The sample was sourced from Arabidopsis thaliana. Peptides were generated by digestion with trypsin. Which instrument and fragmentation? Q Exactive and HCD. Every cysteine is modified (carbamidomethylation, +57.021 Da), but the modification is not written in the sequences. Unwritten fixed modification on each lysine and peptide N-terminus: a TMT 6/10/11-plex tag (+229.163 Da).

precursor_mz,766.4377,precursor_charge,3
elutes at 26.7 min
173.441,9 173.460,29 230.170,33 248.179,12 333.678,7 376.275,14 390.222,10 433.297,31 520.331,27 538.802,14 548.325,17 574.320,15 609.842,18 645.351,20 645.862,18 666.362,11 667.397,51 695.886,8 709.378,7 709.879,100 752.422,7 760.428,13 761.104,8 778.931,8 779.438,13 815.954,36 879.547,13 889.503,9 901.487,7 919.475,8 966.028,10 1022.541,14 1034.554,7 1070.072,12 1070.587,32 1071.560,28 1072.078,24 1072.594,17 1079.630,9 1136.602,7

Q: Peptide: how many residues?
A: 16 amino acid residues.

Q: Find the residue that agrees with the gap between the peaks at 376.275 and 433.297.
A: The step is 57.022; glycine (G) has residue mass 57.021 and matches it.

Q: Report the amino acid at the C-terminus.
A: Lysine, K.

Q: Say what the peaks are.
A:
376.275  y1
433.297  y2
520.331  y3
667.397  y4
879.547  y6
1079.630  y8
538.802  b6^2
574.320  b7^2
609.842  b8^2
645.351  b9^2
709.879  b10^2
815.954  b12^2
760.428  precursor-18^3
230.170  tag ion

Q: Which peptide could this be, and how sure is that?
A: DSGKTEAAAEIVFSGK
Match probability: 0.99

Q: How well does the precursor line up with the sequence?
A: The theoretical value, m/z 766.4367, yields a relative error of +1.3 ppm.

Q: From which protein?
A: (thale cress) hypothetical protein (AN1_LOCUS6189, A0A654EN28), residues 196 to 211 (not unique: other genes encoding it, 1).

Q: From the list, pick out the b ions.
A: b6, b7, b8, b9, b10 and b12.

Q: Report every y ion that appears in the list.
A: y1, y2, y3, y4, y6 and y8.